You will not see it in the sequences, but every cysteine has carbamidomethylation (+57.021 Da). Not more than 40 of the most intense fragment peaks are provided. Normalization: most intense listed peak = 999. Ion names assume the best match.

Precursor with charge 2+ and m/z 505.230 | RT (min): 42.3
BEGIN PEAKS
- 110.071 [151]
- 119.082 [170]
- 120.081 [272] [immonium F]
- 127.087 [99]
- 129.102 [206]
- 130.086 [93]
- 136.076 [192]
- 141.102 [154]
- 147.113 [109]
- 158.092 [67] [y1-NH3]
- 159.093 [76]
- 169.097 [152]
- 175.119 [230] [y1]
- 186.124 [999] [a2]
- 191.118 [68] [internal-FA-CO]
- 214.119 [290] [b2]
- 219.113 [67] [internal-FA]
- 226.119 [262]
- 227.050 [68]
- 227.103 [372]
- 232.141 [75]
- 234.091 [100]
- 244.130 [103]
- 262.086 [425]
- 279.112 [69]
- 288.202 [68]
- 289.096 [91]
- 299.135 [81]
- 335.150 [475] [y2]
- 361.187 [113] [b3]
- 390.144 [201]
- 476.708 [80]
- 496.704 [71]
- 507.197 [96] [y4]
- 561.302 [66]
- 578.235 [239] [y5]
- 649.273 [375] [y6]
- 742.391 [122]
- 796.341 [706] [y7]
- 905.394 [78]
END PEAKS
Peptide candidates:
1. NVFAAGDCR	0.99
Modified residues: only the fixed ones
Formula: C41H64N14O14S
Explained intensity: 52%
Bond coverage: 6 of 8
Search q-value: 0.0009
Observed mass: 1008.445 Da
Residues whose order the peaks leave open: N1-V2, G6-D7

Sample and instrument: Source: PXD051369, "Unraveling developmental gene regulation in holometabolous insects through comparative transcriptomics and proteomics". Sample source (organism): Bombyx mori. Cleaved with trypsin. Instrument: Orbitrap Exploris 480 (fragmentation by HCD).